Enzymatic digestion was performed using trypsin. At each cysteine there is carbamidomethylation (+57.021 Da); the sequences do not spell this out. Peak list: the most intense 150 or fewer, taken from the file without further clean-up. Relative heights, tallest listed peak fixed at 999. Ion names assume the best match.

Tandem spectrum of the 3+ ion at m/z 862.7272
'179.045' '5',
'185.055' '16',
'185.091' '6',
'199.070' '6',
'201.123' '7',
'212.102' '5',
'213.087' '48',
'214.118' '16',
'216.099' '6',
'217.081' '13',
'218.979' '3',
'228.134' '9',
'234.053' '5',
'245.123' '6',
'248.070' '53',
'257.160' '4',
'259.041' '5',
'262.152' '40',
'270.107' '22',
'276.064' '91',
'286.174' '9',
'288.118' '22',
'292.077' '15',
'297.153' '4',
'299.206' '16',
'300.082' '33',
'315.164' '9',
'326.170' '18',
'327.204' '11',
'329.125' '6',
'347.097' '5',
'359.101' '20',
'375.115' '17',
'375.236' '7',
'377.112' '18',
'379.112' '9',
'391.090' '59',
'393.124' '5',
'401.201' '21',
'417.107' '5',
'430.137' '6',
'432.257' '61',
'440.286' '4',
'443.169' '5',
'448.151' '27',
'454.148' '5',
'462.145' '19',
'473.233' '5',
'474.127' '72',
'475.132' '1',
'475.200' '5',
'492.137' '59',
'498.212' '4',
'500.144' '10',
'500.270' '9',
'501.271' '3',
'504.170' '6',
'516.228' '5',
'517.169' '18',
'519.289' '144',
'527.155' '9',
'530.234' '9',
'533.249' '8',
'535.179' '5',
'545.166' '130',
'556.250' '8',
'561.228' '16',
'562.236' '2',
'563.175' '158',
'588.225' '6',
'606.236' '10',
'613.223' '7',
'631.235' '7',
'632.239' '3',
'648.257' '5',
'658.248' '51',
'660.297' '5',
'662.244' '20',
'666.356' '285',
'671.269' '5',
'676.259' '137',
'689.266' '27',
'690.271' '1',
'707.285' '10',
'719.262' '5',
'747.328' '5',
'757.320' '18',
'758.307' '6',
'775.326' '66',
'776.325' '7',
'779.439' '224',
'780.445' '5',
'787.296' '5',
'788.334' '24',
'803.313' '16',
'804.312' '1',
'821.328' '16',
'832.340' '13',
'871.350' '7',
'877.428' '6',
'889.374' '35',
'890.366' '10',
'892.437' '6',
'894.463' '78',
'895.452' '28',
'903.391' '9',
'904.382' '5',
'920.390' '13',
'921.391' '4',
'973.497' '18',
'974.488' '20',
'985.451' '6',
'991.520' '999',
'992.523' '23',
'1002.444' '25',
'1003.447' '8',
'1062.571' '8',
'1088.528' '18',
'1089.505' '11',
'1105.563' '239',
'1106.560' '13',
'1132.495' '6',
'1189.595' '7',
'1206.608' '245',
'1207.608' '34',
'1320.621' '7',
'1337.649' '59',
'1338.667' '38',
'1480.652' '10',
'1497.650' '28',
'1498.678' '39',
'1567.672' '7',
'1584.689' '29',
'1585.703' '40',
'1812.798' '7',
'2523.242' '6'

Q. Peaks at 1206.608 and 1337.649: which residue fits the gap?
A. Spacing 131.041 -> methionine (M), residue mass 131.040.

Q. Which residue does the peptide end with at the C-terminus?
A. R = arginine.

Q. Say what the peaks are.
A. [(991.52, "y(9)"), (666.36, "y(6)"), (1206.61, "y(11)"), (1105.56, "y(10)"), (779.44, "y(7)"), (563.18, "b(5)"), (519.29, "y(5)"), (676.26, "b(6)"), (545.17, "b(5)-H2O"), (276.06, "b(2)"), (894.46, "y(8)"), (474.13, "b(4)-H2O"), (775.33, "b(7)"), (432.26, "y(4)"), (1337.65, "y(12)"), (492.14, "b(4)"), (391.09, "b(3)"), (248.07, "a(2)"), (658.25, "b(6)-H2O"), (213.09, "internal PD"), (262.15, "y(2)"), (1585.70, "y(14) M+1"), (889.37, "b(9)"), (1207.61, "y(11) M+1"), (1584.69, "y(14)"), (448.15, "internal CDTA"), (1002.44, "b(10)"), (992.52, "y(9) M+1"), (270.11, "internal DTA-H2O"), (288.12, "internal DTA"), (401.20, "internal DTAI"), (974.49, "y(9)-NH3"), (359.10, "internal CDT-H2O"), (1088.53, "y(10)-NH3"), (757.32, "b(7)-H2O"), (377.11, "internal CDT"), (973.50, "y(9)-H2O"), (326.17, "internal PDI"), (375.12, "internal CMT-H2O"), (214.12, "internal VGG"), (292.08, "internal CM"), (1106.56, "y(10) M+1"), (832.34, "b(8)"), (217.08, "internal DT"), (327.20, "internal IVGG"), (1480.65, "y(13)-NH3"), (228.13, "internal GGL"), (379.11, "internal SCM"), (286.17, "internal TAI"), (315.16, "internal GGLS"), (1003.45, "b(10) M+1"), (1320.62, "y(12)-NH3"), (375.24, "y(3)"), (1189.60, "y(11)-NH3"), (871.35, "b(9)-H2O"), (1567.67, "y(14)-NH3"), (776.33, "b(7) M+1"), (201.12, "internal LS"), (245.12, "y(2)-NH3"), (199.07, "internal DT-H2O"), (877.43, "y(8)-NH3"), (185.09, "internal PD-CO"), (216.10, "internal TN"), (747.33, "a(7)"), (393.12, "internal CMT"), (535.18, "a(5)"), (212.10, "internal NP"), (780.45, "y(7) M+1"), (475.13, "b(4)-H2O M+1")]

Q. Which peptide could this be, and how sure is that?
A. DCDTAIVGGLSCMTNPDIFSGLSR
How sure: 0.99
Runners-up: none found

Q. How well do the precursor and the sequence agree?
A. Using the theoretical m/z of 862.7259, one obtains an error of +1.5 ppm.

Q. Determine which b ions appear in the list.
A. b2, b3, b4, b5, b6, b7, b8, b9 and b10.

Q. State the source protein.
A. Polyketide synthase (SMACR_03130, A0A8S9A1B2), residues 579 to 602; the same sequence is also encoded elsewhere (other genes: 1).

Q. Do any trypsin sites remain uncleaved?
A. No missed sites.